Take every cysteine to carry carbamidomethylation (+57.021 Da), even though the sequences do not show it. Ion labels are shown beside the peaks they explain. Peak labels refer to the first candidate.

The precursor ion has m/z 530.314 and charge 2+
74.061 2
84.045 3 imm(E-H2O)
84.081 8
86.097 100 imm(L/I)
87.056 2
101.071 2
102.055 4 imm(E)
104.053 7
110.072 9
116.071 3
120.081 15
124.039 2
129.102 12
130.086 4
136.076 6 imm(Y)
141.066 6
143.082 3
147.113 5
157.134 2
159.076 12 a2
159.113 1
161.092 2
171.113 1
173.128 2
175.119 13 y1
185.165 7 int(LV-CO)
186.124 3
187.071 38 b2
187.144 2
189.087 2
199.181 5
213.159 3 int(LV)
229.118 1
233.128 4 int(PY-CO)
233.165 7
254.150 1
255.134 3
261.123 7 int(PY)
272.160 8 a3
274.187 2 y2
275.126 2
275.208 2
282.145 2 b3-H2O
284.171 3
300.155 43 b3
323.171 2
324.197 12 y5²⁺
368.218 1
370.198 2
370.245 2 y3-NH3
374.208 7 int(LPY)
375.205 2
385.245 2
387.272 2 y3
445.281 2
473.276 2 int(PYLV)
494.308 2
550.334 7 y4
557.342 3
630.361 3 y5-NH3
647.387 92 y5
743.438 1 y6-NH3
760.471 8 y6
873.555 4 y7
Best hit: GELLPYLVR
Confidence: 0.99
Modifications: none
Molecular formula: C50H82N12O13
Theoretical neutral mass: 1058.6124 Da
Bond coverage: 7 of 8
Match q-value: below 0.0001
Source protein: Translation initiation factor eIF2B subunit gamma (eif2b3, A0A8C4DVC8)
Location: 230-238
Organism: Dicentrarchus labrax
Measured neutral mass: 1058.613 Da
Order not fixed by the main ion series: G1-E2

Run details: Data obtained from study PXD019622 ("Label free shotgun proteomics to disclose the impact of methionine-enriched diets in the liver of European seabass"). The origin of the sample is Dicentrarchus labrax. The sample: material: liver; time: 85 days of feeding. The protein sample was treated with trypsin for digestion. Mass spectrometer used: Q Exactive.